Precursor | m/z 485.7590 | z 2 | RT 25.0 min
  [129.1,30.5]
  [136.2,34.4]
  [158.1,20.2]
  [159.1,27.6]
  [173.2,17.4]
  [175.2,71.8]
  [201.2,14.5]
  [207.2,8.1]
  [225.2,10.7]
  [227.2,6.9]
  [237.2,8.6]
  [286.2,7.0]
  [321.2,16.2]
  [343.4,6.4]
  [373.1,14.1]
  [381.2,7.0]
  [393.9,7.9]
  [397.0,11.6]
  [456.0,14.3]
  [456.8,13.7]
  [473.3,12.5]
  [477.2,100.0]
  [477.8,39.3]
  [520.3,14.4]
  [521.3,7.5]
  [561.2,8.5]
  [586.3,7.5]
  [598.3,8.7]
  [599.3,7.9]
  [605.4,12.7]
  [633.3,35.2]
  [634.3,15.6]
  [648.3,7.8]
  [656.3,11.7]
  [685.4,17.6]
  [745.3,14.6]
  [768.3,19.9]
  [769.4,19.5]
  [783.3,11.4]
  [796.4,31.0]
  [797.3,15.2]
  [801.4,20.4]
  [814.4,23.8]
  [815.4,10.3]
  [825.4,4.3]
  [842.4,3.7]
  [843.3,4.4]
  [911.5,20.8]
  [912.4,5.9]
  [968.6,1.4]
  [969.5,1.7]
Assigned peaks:
mz,ion
175.2,y1
598.3,y4
685.4,y5
343.4,y5^2
814.4,y6
286.2,b2
373.1,b3
520.3,b4
633.3,b5
796.4,b6
158.1,y1-17
321.2,y2-17
129.1,a1
768.3,a6
477.2,precursor-18^2
136.2,immonium Y
634.3,b5+i
815.4,y6+i
Rank 1: RESFLYR
Match probability: 0.99
PTMs: none; Monoisotopic mass: 969.5032 Da; Error: +0.2 ppm; Intensity explained: 55%; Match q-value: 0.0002; Neutral mass: 969.503 Da; Stretches of unproven order: none

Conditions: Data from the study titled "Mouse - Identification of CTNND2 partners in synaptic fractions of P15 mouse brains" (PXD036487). The specimen is from Mus musculus. Experimental condition: strain: Swiss; material: brain synaptic membrane fraction; time: postnatal day 15. The proteins underwent trypsin digestion. The instrument was Orbitrap Fusion, and the fragmentation method was HCD. The fragment scans are low resolution (about ±0.5 m/z).